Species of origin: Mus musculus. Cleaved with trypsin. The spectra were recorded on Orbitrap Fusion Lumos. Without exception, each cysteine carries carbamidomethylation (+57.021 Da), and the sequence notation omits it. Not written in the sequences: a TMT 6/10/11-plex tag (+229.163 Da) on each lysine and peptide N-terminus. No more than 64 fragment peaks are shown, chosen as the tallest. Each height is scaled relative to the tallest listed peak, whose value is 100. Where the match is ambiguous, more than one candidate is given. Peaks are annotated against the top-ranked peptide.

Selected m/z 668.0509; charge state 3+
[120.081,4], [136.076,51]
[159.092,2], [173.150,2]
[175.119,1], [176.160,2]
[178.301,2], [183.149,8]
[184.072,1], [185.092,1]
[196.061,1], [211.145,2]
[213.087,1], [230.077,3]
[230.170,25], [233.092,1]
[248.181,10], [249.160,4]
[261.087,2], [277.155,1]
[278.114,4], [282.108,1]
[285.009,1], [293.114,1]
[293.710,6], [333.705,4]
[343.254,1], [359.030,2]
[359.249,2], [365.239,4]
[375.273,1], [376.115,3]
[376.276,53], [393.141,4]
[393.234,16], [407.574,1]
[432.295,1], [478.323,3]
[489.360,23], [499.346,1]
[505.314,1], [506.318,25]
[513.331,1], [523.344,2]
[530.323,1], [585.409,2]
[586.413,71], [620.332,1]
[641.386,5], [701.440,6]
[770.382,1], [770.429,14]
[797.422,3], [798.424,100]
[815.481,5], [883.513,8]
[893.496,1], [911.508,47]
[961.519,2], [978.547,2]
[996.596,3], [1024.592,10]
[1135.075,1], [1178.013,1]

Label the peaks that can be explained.
376.28 is y1+, 489.36 is y2+, 586.41 is y3+, 293.71 is y3++, 701.44 is y4+, 815.48 is y5+, 978.55 is y6+, 393.23 is b1+, 506.32 is b2+, 798.42 is b4+, 911.51 is b5+, 1024.59 is b6+, 359.25 is y1-NH3+, 961.52 is y6-NH3+, 893.50 is b5-H2O+, 365.24 is a1+, 478.32 is a2+, 641.39 is a3+, 770.43 is a4+, 883.51 is a5+, 996.60 is a6+, 183.15 is int PI-CO, 185.09 is int DP-CO, 211.15 is int PI, 213.09 is int DP, 230.08 is int ND, 249.16 is int LY-CO, 277.16 is int LY, 278.11 is int YN, 293.11 is int YE, 393.14 is int YND, 136.08 is imm Y, 230.17 is tag ion

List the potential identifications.
1. YLYELLYNDPIK - confident

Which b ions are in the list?
b1, b2, b4, b5 and b6.

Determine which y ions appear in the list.
y1, y2, y3, y4, y5 and y6.